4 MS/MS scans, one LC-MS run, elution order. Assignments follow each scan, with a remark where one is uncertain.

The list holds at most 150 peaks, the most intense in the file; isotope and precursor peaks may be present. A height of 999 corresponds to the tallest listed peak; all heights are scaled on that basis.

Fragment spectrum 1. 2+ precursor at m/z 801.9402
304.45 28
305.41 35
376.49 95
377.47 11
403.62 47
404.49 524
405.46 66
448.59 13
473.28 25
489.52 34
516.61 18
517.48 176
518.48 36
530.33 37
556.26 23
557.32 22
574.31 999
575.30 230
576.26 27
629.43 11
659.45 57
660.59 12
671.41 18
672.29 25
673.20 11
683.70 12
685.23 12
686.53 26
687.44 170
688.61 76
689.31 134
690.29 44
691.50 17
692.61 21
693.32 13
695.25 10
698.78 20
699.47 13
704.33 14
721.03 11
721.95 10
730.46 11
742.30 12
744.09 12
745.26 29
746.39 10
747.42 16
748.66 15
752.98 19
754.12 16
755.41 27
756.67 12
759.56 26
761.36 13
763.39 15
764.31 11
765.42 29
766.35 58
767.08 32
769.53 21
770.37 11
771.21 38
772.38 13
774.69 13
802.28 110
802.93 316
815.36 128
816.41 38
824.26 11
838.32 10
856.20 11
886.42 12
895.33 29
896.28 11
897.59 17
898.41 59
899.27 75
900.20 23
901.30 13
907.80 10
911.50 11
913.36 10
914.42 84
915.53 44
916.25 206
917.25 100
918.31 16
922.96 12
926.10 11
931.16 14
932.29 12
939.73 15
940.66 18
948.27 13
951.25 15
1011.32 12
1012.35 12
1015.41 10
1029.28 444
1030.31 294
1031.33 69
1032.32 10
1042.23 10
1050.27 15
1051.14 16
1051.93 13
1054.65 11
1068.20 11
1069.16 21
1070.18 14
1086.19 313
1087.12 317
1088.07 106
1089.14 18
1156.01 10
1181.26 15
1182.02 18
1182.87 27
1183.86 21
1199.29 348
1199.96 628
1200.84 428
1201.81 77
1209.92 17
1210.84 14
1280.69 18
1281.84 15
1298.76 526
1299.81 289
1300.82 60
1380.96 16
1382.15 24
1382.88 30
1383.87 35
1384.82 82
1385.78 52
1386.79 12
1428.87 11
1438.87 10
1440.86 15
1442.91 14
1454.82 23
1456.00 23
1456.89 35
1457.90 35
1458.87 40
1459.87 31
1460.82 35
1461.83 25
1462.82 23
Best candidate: (itraq8)-VLGIQVDTD(-h2o)GSGR, 0.70 / (itraq8)-VLGIQVDT(-h2o)DGSGR, 0.15
Precursor neutral mass: 1601.866 Da
Peak identities, assuming the first:
404.49: b1
405.46: b1 M+1
473.28: y5
517.48: b2
518.48: b2 M+1
574.31: y6 or b3
659.45: a4
672.29: y7-NH3
673.20: y7-NH3 M+1
687.44: b4
688.61: b4 M+1
689.31: y7
690.29: y7 M+1
771.21: y8-NH3
772.38: y8-NH3 M+1
815.36: b5
816.41: b5 M+1
898.41: y9-H2O
899.27: y9-NH3
900.20: y9-NH3 M+1
914.42: b6
915.53: b6 M+1
916.25: y9
917.25: y9 M+1
1029.28: y10
1030.31: y10 M+1
1086.19: y11
1199.29: y12

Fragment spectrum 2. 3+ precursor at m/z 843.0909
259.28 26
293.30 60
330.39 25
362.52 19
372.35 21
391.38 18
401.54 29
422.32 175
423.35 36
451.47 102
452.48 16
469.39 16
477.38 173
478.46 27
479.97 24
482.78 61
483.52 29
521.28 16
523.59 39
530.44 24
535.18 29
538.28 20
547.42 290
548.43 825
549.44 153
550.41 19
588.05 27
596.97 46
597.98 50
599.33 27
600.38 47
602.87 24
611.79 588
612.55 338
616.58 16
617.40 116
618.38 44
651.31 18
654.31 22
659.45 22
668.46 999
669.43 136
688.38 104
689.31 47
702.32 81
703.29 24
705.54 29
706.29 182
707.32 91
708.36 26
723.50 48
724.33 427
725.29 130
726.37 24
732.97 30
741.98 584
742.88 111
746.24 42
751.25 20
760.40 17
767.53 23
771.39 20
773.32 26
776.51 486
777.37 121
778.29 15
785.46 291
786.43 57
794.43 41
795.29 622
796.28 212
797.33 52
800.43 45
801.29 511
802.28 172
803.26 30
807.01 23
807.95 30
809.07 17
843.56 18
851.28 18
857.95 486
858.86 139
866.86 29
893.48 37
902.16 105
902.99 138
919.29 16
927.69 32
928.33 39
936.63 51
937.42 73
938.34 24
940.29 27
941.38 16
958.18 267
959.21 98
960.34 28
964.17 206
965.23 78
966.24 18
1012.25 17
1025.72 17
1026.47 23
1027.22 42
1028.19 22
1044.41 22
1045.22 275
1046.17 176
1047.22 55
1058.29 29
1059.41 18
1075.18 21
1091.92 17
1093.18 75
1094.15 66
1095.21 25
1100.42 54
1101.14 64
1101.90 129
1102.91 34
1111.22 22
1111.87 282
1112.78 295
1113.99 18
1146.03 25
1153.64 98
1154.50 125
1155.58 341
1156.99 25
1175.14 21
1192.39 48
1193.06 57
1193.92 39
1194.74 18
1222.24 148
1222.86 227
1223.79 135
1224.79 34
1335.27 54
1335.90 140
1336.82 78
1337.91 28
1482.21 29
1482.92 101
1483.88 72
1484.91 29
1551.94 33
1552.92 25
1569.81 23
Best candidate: (itraq8)-GDPQVYEELFSYAC(cam)P(ox)K(itraq8), 0.75
Precursor neutral mass: 2526.251 Da
Peak identities:
611.79: b8 2+
668.46: b9 2+
702.32: b4
703.29: b4 M+1
706.29: y3-H2O
707.32: y3-H2O M+1
724.33: y3
725.29: y3 M+1
741.98: b10 2+
776.51: b11-H2O 2+
785.46: b11 2+
795.29: y4
796.28: y4 M+1
801.29: b5
802.28: b5 M+1
857.95: b12-H2O 2+
902.16: b13 2+
958.18: y5
959.21: y5 M+1
964.17: b6
965.23: b6 M+1
1045.22: y6
1046.17: y6 M+1
1192.39: y7
1222.24: b8

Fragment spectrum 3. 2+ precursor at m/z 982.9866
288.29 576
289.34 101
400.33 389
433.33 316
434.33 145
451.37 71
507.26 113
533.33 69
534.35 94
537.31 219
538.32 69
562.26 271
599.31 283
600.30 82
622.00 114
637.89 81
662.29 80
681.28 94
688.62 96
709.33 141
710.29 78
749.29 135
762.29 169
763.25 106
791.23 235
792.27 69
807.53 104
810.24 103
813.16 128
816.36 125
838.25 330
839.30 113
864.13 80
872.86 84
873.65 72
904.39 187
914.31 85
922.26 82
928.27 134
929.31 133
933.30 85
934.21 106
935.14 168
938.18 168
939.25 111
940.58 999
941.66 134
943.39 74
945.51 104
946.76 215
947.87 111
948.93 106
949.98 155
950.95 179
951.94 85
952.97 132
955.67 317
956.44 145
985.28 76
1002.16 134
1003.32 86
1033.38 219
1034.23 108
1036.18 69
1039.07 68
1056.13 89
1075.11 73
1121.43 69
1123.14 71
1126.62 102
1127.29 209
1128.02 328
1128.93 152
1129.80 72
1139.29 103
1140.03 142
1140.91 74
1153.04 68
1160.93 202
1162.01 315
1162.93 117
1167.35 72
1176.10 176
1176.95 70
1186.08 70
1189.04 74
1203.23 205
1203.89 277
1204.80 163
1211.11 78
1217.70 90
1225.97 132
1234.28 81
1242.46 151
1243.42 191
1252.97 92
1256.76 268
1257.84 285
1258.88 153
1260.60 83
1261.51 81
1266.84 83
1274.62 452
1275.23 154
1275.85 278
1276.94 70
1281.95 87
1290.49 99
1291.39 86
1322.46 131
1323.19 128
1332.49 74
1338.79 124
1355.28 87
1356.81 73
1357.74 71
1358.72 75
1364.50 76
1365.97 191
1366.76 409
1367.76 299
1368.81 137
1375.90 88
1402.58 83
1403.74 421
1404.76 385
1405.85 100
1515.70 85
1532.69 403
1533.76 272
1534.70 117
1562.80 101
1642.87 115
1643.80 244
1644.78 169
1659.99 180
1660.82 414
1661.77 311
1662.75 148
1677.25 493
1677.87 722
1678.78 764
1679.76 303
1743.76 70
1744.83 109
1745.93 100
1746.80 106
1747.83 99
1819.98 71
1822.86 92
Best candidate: (itraq8)-QEFEFW(diox)YPVDLR, 0.85
Precursor neutral mass: 1963.959 Da
Peak identities:
288.29: y2
433.33: b1
534.35: a2
562.26: b2
599.31: y5
600.30: y5 M+1
709.33: b3
710.29: b3 M+1
838.25: b4
839.30: b4 M+1
1256.76: y9
1366.76: b7
1367.76: b7 M+1
1403.74: y10
1404.76: y10 M+1
1532.69: y11
1533.76: y11 M+1
1562.80: b9
1660.82: b10-NH3
1661.77: b10-NH3 M+1
1677.87: b10
1678.78: b10 M+1

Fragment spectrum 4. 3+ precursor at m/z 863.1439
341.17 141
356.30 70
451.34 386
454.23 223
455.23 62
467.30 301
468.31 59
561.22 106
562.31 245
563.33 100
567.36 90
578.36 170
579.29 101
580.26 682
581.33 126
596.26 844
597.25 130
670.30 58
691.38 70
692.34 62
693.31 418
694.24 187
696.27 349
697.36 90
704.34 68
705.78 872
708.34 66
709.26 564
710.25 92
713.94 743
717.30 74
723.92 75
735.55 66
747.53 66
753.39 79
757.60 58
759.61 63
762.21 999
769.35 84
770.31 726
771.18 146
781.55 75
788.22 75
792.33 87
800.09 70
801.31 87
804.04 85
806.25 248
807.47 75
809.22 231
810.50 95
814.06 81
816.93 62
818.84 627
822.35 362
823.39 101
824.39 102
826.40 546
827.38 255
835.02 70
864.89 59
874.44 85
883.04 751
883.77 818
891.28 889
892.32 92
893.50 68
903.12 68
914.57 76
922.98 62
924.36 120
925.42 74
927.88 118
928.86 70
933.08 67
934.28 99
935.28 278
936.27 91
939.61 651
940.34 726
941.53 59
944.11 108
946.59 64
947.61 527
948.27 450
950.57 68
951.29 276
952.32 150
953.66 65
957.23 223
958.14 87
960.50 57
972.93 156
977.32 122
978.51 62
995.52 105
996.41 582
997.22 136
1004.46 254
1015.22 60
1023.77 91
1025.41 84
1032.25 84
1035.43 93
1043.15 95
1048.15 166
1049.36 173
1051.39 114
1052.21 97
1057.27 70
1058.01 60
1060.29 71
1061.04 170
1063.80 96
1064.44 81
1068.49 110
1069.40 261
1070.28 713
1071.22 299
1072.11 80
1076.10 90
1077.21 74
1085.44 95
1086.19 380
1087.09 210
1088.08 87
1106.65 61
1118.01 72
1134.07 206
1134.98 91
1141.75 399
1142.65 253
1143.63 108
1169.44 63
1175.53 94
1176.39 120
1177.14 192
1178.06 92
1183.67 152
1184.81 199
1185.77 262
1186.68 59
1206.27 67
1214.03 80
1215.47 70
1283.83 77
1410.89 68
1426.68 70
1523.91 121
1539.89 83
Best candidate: (itraq8)-AFM(diox)TADLPNELIELLEK(itraq8), 0.35
Precursor neutral mass: 2586.410 Da
Peak identities:
451.34: y1
580.26: y2
581.33: y2 M+1
693.31: y3
694.24: y3 M+1
713.94: b10 2+
769.35: b4-H2O
770.31: b11 2+
806.25: y4
891.28: b13 2+
935.28: y5
936.27: y5 M+1
948.27: b14 2+
1004.46: b15 2+
1068.49: b7-H2O
1106.65: y16 2+
1183.67: b8
1426.68: b10

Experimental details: Sample organism: Rattus rattus. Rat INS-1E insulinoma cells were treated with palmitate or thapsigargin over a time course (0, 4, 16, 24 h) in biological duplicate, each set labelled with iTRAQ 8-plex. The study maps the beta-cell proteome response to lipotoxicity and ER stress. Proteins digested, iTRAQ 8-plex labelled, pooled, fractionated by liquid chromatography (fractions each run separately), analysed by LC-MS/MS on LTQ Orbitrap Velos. Conditions of this sample: material: INS-1E insulinoma cells; strain: INS-1E. The proteins were cleaved with trypsin. Measured on LTQ Orbitrap Velos (CID). MS2 resolution: low (0.5 m/z tolerance).